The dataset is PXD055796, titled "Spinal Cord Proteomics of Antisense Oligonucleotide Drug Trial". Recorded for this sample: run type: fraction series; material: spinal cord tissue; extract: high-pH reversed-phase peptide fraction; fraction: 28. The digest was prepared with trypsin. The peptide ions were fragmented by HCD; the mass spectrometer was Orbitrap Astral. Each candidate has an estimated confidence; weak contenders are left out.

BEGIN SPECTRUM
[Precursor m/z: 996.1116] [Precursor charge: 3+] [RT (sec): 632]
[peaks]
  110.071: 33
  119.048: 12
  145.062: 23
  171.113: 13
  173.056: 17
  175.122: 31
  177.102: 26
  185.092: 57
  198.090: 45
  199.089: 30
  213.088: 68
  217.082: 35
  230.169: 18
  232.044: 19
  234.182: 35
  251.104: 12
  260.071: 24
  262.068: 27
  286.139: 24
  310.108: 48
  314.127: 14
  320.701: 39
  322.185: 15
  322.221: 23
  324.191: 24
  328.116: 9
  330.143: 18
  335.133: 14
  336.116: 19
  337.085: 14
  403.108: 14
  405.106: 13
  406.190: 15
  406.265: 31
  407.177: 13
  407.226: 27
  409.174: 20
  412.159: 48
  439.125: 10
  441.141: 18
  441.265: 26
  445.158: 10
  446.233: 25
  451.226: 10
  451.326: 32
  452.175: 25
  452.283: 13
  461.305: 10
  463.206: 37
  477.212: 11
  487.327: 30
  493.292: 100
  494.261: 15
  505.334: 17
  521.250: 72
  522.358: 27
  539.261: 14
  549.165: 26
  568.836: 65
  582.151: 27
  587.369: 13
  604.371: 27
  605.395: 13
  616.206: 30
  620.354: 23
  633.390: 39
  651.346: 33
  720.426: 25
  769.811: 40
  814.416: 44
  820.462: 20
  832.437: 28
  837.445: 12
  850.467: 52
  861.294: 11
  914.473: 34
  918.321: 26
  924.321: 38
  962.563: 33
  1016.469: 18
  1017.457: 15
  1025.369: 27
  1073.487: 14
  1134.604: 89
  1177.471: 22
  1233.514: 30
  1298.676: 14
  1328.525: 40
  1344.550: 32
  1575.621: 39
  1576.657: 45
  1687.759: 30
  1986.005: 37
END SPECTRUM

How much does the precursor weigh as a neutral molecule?
It comes to 2985.313 Da, via (m/z − 1.00728) × 3.

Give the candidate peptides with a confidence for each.
[TMTpro]-TVQSELGDYDPDEC[Carbamidomethyl]GSDYISEFR (very strong)

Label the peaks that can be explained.
175.122 y1, 322.185 y2, 451.226 y3, 651.346 y5, 814.416 y6, 1016.469 y8, 1073.487 y9, 1233.514 y10, 1177.471 y20^2, 406.265 b1, 505.334 b2, 633.390 b3, 720.426 b4, 962.563 b6, 1134.604 b8, 1344.550 y11-18, 487.327 b2-18, 832.437 b5-17, 605.395 a3, 286.139 int. LGD, 328.116 int. DPD, 405.106 int. DEC[Carbamidomethyl]